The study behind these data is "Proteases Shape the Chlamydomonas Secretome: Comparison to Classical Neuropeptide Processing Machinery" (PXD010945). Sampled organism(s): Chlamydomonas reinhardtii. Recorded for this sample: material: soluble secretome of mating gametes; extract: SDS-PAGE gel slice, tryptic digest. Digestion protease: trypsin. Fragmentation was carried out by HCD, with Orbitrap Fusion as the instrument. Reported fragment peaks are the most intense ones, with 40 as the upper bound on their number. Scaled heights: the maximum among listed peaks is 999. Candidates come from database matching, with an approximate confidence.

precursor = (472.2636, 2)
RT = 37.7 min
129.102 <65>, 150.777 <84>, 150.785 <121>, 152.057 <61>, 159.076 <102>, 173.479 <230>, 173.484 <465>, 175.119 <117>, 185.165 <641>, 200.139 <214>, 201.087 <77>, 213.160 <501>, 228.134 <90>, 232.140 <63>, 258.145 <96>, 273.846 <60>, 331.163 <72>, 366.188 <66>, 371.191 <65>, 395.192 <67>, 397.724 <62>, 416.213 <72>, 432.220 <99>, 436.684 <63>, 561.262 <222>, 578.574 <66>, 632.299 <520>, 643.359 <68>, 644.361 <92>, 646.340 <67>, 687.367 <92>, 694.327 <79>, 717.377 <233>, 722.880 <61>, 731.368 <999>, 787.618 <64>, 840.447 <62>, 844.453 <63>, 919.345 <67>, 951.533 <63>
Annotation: 175.119 -> y1 | 232.140 -> y2 | 432.220 -> y4 | 561.262 -> y5 | 632.299 -> y6 | 731.368 -> y7 | 366.188 -> y7^2 | 844.453 -> y8 | 213.160 -> b2 | 185.165 -> a2 | 201.087 -> AE internal | 371.191 -> VAEA internal
Call: VLVAEAEGR
ID confidence: secure
Molecular formula: C40H70N12O14 | Error: -0.8 ppm | Matched intensity: 54% | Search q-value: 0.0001 | From protein: Cilia- and flagella-associated protein 61 (CFAP61, A8IF44) | Observed mass: 942.513 Da | Residues whose order the peaks leave open: A6-E7